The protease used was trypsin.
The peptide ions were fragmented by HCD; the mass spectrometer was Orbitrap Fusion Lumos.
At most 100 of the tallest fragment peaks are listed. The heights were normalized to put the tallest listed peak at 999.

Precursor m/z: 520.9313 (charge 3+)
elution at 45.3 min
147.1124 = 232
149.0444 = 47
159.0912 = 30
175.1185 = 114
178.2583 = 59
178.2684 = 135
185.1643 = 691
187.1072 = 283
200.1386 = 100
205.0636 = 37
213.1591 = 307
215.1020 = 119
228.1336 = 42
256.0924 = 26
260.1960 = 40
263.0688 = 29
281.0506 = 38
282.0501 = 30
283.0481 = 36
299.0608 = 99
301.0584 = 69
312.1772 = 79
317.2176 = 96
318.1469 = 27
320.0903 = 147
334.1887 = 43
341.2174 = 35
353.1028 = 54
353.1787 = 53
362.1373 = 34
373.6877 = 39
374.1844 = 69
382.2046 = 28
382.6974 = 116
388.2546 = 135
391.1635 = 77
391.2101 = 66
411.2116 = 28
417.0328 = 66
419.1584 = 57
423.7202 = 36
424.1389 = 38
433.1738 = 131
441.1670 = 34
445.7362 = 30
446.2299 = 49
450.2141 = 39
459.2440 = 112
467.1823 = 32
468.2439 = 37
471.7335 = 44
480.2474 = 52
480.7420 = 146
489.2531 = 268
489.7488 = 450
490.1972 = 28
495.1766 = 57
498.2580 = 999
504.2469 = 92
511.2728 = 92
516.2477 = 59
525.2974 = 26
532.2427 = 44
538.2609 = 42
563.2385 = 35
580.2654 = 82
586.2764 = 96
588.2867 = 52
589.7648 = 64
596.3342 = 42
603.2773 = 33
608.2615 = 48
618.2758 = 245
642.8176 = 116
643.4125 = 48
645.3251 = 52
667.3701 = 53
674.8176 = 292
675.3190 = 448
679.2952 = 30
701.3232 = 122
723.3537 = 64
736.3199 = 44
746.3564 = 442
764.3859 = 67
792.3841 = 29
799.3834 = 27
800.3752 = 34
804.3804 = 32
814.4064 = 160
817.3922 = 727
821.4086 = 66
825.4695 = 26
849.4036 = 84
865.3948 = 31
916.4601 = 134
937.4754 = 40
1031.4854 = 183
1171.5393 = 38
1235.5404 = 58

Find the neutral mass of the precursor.
1559.772 Da. Working: subtract the proton mass 1.00728 from the m/z, then multiply by 3.

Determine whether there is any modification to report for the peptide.
Yes, the peptide is modified: oxidation on M5.

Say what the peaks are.
y7 at 817.3922 | a2 at 185.1643 | y5 at 675.3190 | y6 at 746.3564 | b2 at 213.1591 | y12^2 at 674.8176 | y11^2 at 618.2758 | y9 at 1031.4854 | GM(+15.99)D internal at 320.0903 | y8 at 916.4601 | IGM(+15.99)D internal at 433.1738 | y12-64^2 at 642.8176 | y1 at 175.1185 | y3 at 459.2440 | y11-64^2 at 586.2764 | y2 at 312.1772 | y10^2 at 589.7648 | y9^2 at 516.2477 | y11 at 1235.5404 | GM(+15.99)DV internal at 419.1584 | y4 at 588.2867 | b6 at 645.3251 | y12^3 at 450.2141 | y11-64 at 1171.5393 | M(+15.99)DV internal at 362.1373 | IGM(+15.99) internal at 318.1469 | y7-18 at 799.3834

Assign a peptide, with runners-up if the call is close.
IVIGM(+15.99)DVAASEFHR
Match confidence: 0.99